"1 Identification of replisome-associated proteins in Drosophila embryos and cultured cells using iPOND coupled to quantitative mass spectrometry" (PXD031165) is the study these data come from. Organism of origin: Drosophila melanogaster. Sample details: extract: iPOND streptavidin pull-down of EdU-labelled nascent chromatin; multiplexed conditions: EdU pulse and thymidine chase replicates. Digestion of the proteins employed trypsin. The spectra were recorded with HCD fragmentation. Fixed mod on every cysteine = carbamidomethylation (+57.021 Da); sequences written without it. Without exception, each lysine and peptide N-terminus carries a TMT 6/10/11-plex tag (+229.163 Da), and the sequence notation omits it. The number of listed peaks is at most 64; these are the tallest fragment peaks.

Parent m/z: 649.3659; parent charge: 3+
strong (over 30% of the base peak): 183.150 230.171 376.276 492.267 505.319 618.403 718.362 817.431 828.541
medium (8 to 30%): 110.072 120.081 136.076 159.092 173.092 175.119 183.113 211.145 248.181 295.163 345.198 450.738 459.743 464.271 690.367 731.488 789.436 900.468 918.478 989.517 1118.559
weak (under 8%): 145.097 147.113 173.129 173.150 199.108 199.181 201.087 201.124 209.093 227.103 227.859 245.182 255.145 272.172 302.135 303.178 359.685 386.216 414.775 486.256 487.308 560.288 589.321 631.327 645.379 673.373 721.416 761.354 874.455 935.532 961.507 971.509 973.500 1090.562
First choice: DFPEVTAEPLIEK
Est. probability: 99%
Formula: C84[13C]8H146N16[15N]2O27 | Cleavages seen: 12 of 12 | Taxon: Drosophila melanogaster | Measured neutral mass: 1945.076 Da | Residues the ladder does not order: none
Labelled peaks: 376.276 (y1); 505.319 (y2); 618.403 (y3); 731.488 (y4); 828.541 (y5); 414.775 (y5^2+); 345.198 (b1); 492.267 (b2); 589.321 (b3); 718.362 (b4); 817.431 (b5); 918.478 (b6); 989.517 (b7); 1118.559 (b8); 487.308 (y2-H2O); 900.468 (b6-H2O); 971.509 (b7-H2O); 464.271 (a2); 690.367 (a4); 789.436 (a5); 1090.562 (a8); 145.097 (internal TA-CO); 173.092 (internal TA); 173.129 (internal VT-CO); 183.113 (internal VT-H2O); 183.150 (internal PL-CO); 199.108 (internal PE-CO); 201.087 (internal AE); 201.124 (internal VT); 209.093 (internal PE-H2O); 211.145 (internal PL); 227.103 (internal PE); 302.135 (internal TAE); 120.081 (imm(F)); 230.171 (cleaved tag)